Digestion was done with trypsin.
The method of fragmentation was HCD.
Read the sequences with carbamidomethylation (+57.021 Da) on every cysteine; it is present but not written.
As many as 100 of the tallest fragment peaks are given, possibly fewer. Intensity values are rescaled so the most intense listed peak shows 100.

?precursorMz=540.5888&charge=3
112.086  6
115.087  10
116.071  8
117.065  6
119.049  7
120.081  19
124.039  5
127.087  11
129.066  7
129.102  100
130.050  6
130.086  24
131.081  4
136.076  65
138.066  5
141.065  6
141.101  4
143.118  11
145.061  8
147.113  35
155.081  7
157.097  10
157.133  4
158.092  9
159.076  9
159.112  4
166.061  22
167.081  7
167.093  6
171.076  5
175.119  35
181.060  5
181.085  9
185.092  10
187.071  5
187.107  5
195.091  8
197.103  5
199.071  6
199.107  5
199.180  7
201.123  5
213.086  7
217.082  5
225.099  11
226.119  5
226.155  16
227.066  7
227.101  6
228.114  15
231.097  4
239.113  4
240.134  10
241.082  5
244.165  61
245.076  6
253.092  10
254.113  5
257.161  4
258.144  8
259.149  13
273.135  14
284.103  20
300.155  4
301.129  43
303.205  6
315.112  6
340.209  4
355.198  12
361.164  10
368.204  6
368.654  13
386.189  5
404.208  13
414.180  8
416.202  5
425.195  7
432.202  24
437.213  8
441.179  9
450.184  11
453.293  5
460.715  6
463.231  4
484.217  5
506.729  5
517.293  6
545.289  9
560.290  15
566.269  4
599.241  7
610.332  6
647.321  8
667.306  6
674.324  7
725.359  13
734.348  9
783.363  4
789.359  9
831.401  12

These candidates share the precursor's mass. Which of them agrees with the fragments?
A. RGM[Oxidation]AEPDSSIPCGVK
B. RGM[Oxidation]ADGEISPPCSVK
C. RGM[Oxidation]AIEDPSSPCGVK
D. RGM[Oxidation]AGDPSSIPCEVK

C; RGM[Oxidation]AIEDPSSPCGVK. How many b and y ions does each candidate match? 7 for A, 4 for B, 14 for C and 5 for D.

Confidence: very strong
Ions assigned:
- 112.086: imm(R-NH3)
- 129.102: y(1)-H2O
- 130.086: y(1)-NH3
- 147.113: y(1)
- 181.085: b(3) 2+
- 197.103: b(2)-NH3
- 303.205: y(3)
- 361.164: b(3)
- 368.204: b(4)-CH4SO
- 404.208: a(4)
- 416.202: y(8) 2+
- 432.202: b(4)
- 463.231: y(4)
- 517.293: a(5)
- 545.289: b(5)
- 560.290: y(5)
- 610.332: b(6)-CH4SO
- 647.321: y(6)
- 674.324: b(6)
- 725.359: b(7)-CH4SO
- 734.348: y(7)
- 789.359: b(7)
- 831.401: y(8)